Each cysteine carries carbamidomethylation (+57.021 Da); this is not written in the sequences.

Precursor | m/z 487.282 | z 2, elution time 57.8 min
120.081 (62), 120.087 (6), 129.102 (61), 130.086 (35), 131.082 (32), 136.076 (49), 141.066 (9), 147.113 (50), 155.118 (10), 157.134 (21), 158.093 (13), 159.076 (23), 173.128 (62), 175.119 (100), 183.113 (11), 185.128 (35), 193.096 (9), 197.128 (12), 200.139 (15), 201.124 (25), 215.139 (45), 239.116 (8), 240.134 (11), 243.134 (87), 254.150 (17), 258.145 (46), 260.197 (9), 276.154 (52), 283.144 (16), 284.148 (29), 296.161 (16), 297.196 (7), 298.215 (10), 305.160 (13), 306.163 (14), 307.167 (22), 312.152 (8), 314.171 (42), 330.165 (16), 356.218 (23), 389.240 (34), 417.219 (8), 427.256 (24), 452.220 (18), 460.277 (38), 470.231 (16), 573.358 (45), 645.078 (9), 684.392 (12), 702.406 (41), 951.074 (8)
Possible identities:
  ASLELAIEK | 0.99
Mods: none
Elemental formula: C43H76N10O15
Intensity explained: 45%
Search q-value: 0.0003
Source protein: Chaperone protein ClpB (clpB, B4EUX6)
Species: Proteus mirabilis
Measured neutral mass: 972.549 Da
Order not shown by the fragments: A1-S2
Ion assignments:
y1	147.11
y2	276.15
y3	389.24
y4	460.28
y5	573.36
y6	702.41
b2	159.08
y1-18	129.10
y1-17	130.09
y2-18	258.15
y6-18	684.39
b2-18	141.07
b3-18	254.15
a2	131.08
ELA-18 internal	296.16
LAI internal	298.22
ELA internal	314.17
SLE internal	330.17
LEL internal	356.22
LELA internal	427.26

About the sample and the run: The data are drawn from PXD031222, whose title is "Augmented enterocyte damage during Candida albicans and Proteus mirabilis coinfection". Species listed for the study: Candida albicans and Proteus mirabilis HI4320. Sample conditions: strain: HI4320; medium: KBM cell culture medium; treatment: none (unconditioned medium); time: 5 h. The sample was digested using trypsin. Spectrometer: Q Exactive HF.